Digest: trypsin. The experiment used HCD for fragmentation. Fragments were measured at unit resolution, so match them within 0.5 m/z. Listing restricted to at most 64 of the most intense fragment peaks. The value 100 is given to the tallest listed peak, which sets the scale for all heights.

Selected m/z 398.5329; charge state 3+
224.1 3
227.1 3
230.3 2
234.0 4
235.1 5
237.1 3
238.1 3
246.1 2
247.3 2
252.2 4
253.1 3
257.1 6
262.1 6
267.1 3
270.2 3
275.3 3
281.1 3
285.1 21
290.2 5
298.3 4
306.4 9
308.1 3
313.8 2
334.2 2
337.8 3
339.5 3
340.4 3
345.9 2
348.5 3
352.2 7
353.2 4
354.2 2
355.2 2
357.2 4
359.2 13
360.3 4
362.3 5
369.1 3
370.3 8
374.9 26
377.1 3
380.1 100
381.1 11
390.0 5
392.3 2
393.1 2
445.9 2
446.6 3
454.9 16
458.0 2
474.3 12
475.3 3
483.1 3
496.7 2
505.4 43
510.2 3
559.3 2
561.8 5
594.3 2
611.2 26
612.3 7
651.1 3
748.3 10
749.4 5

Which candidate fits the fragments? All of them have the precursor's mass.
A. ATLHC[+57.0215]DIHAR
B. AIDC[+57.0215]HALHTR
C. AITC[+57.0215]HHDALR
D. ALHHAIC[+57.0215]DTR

C, namely AITC[+57.0215]HHDALR. In terms of matched b and y ions, the counts are 8 for A, 4 for B, 13 for C and 4 for D.

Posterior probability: 99%
Annotation:
m/z 505.4: y8 2+
m/z 374.9: y6 2+
m/z 611.2: y5
m/z 454.9: y7 2+
m/z 359.2: y3
m/z 474.3: y4
m/z 748.3: y6
m/z 306.4: y5 2+
m/z 612.3: y5 M+1
m/z 749.4: y6 M+1
m/z 360.3: y3 M+1
m/z 475.3: y4 M+1